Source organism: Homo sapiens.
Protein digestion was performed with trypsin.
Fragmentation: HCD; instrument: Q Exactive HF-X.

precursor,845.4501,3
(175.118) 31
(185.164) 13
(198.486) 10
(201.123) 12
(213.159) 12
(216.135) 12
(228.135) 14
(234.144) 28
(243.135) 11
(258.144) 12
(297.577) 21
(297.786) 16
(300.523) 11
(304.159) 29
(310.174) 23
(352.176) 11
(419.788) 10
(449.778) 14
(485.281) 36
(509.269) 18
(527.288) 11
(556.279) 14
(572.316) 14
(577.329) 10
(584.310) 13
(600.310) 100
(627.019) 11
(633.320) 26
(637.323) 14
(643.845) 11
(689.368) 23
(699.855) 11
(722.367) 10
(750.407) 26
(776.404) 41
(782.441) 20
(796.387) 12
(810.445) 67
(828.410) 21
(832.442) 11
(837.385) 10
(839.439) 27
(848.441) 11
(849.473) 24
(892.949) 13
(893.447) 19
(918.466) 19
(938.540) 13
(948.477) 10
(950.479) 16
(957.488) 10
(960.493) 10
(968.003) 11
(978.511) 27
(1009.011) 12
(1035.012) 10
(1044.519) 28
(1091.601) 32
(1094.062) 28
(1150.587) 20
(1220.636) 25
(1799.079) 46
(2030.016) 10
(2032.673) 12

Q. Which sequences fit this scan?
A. NRETVPIKDNFELEVLQAQYK
Posterior probability: 99%

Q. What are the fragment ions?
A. 310.17 -> y(2) | 509.27 -> y(4) | 527.29 -> b(9) 2+ | 584.31 -> b(10) 2+ | 600.31 -> b(5) | 637.32 -> y(5) | 722.37 -> b(12) 2+ | 750.41 -> y(6) | 810.45 -> b(7) | 832.44 -> y(7)-NH3 | 839.44 -> prec-H2O 3+ | 849.47 -> y(7) | 892.95 -> b(15) 2+ | 893.45 -> b(15) 2+ 13C | 938.54 -> b(8) | 960.49 -> y(8)-H2O | 968.00 -> y(16) 2+ | 978.51 -> y(8) | 1009.01 -> y(17)-NH3 2+ | 1091.60 -> y(9) | 1150.59 -> b(10)-NH3 | 1220.64 -> y(10)

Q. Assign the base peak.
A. m/z 600.310 is identified as b(5), representing the first 5 residues (NRETV), charge 1+.

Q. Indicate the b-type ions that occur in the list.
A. b5, b7, b8, b9, b10, b12 and b15.

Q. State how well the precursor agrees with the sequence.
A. Against the calculated m/z of 845.4465, the error is +4.3 ppm.

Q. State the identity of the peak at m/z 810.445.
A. m/z 810.445 is b(7): the first 7 residues (NRETVPI), charge 1+.